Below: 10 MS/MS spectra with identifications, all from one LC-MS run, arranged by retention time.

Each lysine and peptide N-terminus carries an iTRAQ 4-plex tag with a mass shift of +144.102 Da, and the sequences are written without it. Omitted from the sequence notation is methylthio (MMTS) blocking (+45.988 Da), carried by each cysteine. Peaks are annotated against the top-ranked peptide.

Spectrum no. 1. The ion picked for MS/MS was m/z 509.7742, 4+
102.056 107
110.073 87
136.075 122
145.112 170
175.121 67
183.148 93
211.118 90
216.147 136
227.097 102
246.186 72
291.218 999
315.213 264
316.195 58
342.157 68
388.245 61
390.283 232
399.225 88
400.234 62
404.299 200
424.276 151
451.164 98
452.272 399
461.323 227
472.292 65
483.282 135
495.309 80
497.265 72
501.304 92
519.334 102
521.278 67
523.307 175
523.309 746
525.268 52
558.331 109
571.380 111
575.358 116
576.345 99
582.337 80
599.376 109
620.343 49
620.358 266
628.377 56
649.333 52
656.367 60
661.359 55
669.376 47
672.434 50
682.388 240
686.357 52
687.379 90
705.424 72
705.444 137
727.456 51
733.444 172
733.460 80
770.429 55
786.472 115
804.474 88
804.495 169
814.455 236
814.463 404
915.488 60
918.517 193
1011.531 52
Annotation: 291.218 y1, 390.283 y2, 519.334 y3, 682.388 y4, 599.376 b4, 814.463 b6, 483.282 b3-NH3, 582.337 b4-NH3, 399.225 b6-NH3++, 571.380 a4, 786.472 a6, 102.056 imm. E, 136.075 imm. Y
Ranking: {"RQAVTNPENTVYEVK": "good"}
Precursor error: -13.0 ppm; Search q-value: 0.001; Order taken from the database: R1-V4, T5-N6, P7-V11

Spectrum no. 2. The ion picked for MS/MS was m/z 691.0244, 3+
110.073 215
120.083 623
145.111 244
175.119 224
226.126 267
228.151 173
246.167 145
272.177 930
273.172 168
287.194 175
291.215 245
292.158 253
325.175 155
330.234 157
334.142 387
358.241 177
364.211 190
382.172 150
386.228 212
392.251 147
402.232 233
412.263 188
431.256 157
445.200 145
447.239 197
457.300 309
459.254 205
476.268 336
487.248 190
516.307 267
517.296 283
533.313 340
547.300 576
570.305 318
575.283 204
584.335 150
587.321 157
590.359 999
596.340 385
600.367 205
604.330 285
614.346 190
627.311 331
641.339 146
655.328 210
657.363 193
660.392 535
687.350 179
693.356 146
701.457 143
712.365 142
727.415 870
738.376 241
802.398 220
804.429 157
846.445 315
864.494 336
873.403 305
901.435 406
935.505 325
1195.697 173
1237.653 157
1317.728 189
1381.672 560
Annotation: 175.119 y1, 272.177 y2, 687.350 y6, 901.435 y8, 476.268 b3, 547.300 b4, 660.392 b5, 846.445 b7, 145.111 whole tag
Ranking: {"M(ox)LAAIGEPQVVDTQADPR": "good"}
Precursor error: -1.1 ppm; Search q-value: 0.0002; Order taken from the database: M1-A3, G6-E7, P8-V10, V11-D12, T13-D16

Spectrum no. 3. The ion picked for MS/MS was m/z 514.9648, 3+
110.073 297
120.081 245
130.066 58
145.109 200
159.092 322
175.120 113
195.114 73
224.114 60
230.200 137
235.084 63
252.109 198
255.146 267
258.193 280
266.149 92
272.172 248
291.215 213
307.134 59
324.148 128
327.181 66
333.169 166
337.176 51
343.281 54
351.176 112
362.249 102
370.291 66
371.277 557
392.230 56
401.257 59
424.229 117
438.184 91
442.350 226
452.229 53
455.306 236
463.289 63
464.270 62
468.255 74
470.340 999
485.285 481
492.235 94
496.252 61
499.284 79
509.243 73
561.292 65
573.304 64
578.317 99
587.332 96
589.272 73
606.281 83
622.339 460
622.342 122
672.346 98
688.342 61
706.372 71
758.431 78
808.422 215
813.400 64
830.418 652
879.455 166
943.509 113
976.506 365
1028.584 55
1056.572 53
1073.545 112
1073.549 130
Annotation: 175.120 y1, 272.172 y2, 485.285 y4, 622.342 y5, 808.422 y6, 879.455 y7, 976.506 y8, 1073.549 y9, 258.193 b1, 371.277 b2, 470.340 b3, 255.146 y2-NH3, 468.255 y4-NH3, 578.317 b9-NH3++, 230.200 a1, 343.281 a2, 442.350 a3, 195.114 internal PP, 224.114 internal HN-CO, 252.109 internal HN, 266.149 internal PPA, 324.148 internal WH, 351.176 internal HNV, 452.229 internal PPAW, 492.235 internal PAWH, 606.281 internal PAWHN, 110.073 imm. H, 159.092 imm. W, 145.109 whole tag
Ranking: {"LLVPPAWHNVPR": "firm"}
Precursor error: -14.7 ppm; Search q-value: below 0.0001; Order taken from the database: N9-V10

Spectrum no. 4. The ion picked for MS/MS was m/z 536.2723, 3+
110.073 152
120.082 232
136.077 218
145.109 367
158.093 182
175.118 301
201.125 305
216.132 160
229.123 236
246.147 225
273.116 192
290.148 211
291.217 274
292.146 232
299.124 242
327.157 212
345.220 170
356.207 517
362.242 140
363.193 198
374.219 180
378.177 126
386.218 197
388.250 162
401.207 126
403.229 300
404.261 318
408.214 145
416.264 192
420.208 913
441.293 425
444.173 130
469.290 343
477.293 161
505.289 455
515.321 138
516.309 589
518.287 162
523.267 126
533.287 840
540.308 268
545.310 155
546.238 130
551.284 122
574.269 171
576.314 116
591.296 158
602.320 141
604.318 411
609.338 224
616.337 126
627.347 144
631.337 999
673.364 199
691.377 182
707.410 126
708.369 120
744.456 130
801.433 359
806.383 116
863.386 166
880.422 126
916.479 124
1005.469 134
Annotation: 175.118 y1, 290.148 y2, 403.229 y3, 516.309 y4, 631.337 y5, 801.433 y7, 916.479 y8, 292.146 b1, 420.208 b3, 533.287 b4, 604.318 b5, 806.383 b7, 158.093 y1-NH3, 273.116 y2-NH3, 356.207 b3-CH4SO, 469.290 b4-CH4SO, 505.289 a4, 145.109 whole tag
Ranking: {"M(ox)AGLASDGLDLLDR": "firm"}
Precursor error: -12.6 ppm; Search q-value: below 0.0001; Order taken from the database: A2-G3, G8-L9

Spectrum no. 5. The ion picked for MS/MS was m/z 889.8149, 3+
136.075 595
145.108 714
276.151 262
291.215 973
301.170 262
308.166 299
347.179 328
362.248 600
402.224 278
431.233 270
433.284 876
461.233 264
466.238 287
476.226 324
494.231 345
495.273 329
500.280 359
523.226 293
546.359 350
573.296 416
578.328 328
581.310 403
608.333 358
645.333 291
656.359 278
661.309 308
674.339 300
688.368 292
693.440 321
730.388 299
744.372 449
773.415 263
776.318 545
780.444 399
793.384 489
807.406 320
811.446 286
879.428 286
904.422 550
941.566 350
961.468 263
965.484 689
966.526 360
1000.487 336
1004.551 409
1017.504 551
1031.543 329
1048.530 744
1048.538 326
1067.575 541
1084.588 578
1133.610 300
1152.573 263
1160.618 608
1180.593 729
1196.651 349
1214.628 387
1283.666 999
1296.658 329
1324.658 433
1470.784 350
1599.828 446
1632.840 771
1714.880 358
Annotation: 291.215 y1, 362.248 y2, 433.284 y3, 693.440 y5, 966.526 y8, 1067.575 y9, 1196.651 y19++, 276.151 b1, 476.226 b3, 661.309 b5, 1048.530 b7, 581.310 b8++, 1324.658 b9, 744.372 b10++, 1180.593 b19-NH3++, 136.075 imm. Y, 145.108 whole tag
Ranking: {"MAEGQDKIYYITADSFLAAK": "good"}
Precursor error: +8.9 ppm; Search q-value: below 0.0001; Order taken from the database: A2-E3, G4-Q5, D6-K7, A13-S15, F16-L17

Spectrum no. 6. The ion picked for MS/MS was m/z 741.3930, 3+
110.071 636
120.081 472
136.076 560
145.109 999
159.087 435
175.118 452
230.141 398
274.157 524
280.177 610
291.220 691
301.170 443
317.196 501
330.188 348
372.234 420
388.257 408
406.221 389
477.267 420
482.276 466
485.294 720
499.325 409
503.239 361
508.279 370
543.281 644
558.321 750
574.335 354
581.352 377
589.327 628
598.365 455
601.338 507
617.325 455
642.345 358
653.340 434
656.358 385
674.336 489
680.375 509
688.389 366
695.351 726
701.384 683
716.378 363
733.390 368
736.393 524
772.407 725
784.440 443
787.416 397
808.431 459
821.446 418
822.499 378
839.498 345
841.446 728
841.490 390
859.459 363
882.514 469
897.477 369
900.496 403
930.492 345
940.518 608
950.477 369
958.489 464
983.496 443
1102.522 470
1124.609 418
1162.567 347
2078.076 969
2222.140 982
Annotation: 175.118 y1, 317.196 y3, 674.336 y6, 787.416 y7, 900.496 y8, 1162.567 y10, 733.390 y12++, 859.459 y15-H2O++, 930.492 y17-H2O++, 653.340 b11-NH3++, 120.081 imm. F, 145.109 whole tag
Ranking: {"LSAAAQAFRDFLLNQDAAR": "good"}
Precursor error: -6.9 ppm; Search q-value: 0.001; Order taken from the database: L1-A7, F8-R9, D10-F11, N14-D16

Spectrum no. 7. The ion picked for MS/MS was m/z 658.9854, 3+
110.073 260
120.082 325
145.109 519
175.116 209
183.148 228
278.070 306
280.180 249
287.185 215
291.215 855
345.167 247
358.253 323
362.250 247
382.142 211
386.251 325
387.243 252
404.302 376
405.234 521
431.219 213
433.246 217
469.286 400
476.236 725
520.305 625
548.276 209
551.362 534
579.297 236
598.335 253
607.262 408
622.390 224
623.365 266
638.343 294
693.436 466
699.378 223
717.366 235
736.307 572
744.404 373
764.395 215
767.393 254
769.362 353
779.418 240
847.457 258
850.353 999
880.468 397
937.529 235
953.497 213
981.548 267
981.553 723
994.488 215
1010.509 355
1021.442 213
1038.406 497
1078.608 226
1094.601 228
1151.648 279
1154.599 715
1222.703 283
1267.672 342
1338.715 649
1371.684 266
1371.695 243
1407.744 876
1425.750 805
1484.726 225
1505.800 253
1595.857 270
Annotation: 291.215 y1, 404.302 y2, 551.362 y3, 622.390 y4, 693.436 y5, 469.286 y7++, 476.236 b3, 607.262 b4, 736.307 b5, 850.353 b6, 1038.406 b8, 120.082 imm. F, 145.109 whole tag
Ranking: {"MEAMENMGPFAAFLK": "firm"}
Precursor error: -15.8 ppm; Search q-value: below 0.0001; Order taken from the database: M1-A3, M7-G8, P9-F10

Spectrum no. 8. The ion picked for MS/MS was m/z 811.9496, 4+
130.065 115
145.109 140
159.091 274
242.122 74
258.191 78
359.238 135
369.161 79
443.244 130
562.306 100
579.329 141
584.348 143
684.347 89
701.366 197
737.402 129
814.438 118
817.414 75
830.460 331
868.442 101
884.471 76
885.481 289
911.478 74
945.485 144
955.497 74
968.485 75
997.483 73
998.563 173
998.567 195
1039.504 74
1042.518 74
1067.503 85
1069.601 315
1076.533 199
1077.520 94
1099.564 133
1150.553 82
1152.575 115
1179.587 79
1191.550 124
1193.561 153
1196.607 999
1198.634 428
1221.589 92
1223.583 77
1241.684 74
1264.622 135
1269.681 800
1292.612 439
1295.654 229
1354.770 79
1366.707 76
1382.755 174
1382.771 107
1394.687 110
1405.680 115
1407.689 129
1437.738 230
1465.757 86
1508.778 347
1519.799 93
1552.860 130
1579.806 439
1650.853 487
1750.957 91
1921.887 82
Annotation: 579.329 y5, 737.402 y7, 884.471 y8, 955.497 y9, 1042.518 y10, 1099.564 y11, 1196.607 y12, 1295.654 y13, 1465.757 y15, 701.366 b5, 814.438 b6, 885.481 b7, 443.244 b7++, 998.567 b8, 1069.601 b9, 1198.634 b10, 1269.681 b11, 1382.771 b12, 1552.860 b14, 562.306 y5-NH3, 1179.587 y12-NH3, 684.347 b5-NH3, 868.442 b7-NH3, 1241.684 a11, 1354.770 a12, 145.109 whole tag
Ranking: {"GLRDDLALAEALLGAGVAVVPGSAFGTPGHIR": "good"}
Precursor error: -4.8 ppm; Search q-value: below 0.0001; Order taken from the database: G1-D5, L13-G14, A15-V17, A18-V19, G26-T27, P28-R32

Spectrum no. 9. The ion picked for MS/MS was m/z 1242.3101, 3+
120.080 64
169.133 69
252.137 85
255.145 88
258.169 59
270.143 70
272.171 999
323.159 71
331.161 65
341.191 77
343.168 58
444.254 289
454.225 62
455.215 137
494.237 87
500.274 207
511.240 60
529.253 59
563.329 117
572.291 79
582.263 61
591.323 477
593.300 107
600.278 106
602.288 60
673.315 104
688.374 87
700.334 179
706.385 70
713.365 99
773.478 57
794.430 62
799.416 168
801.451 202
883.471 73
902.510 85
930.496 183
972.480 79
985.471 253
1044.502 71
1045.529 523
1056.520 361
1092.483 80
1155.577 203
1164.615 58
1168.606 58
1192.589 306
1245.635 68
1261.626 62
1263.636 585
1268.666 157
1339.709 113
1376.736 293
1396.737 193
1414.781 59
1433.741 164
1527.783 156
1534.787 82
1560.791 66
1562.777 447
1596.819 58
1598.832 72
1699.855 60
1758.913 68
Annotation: 272.171 y2, 700.334 y6, 799.416 y7, 985.471 y8, 1056.520 y9, 1155.577 y10, 1268.666 y11, 1339.709 y12, 1396.737 y13, 1527.783 y14, 1598.832 y15, 1699.855 y16, 444.254 b3, 591.323 b4, 688.374 b5, 801.451 b6, 930.496 b7, 1045.529 b8, 1192.589 b9, 1263.636 b10, 1376.736 b11, 1433.741 b12, 1562.777 b13, 1758.913 b15, 255.145 y2-NH3, 1245.635 b10-H2O, 563.329 a4, 902.510 a7, 1534.787 a13, 270.143 internal PAT, 455.215 internal PLED, 673.315 internal PLEDFA, 120.080 imm. F
Ranking: {"LGEFPLEDFALGEPVVPATAMGALVAWVGQQDPR": "firm"}
Precursor error: -0.2 ppm; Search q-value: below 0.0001; Order taken from the database: L1-E3, P14-V15, V16-A18, G29-D32, P33-R34

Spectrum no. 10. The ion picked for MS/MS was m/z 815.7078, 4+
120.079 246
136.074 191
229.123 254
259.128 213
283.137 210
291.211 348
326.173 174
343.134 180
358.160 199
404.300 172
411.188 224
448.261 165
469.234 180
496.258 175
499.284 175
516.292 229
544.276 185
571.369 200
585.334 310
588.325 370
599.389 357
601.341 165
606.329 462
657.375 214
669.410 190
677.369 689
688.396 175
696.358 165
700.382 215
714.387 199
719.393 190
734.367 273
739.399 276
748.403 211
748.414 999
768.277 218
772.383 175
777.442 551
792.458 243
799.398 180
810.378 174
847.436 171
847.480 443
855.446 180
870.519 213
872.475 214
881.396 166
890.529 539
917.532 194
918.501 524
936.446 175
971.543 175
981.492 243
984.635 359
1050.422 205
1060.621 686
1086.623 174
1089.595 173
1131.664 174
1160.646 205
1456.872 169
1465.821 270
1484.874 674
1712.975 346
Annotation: 777.442 y7, 890.529 y8, 1060.621 y10, 1131.664 y11, 599.389 b4, 1484.874 b12, 1712.975 b14, 601.341 y12-NH3++, 669.410 b11-H2O++, 358.160 internal EVE
Ranking: {"VIEIIKGGAVSEVEVETSAGIITSVITTR": "good"}
Precursor error: -15.6 ppm; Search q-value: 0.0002; Order taken from the database: V1-I4, I5-E12, V13-E14, V15-S18, G20-I21, T23-R29

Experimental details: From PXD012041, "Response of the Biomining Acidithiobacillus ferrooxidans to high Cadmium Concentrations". Species: Acidithiobacillus ferrooxidans ATCC 53993. Recorded for this sample: strain: ATCC 53993; material: cells; itraq mix: control (114), adapted to 100 mM CdSO4 (115), 60 min shock in 75 mM CdSO4 (116). The digest was prepared with trypsin. MS/MS acquired on TripleTOF 5600.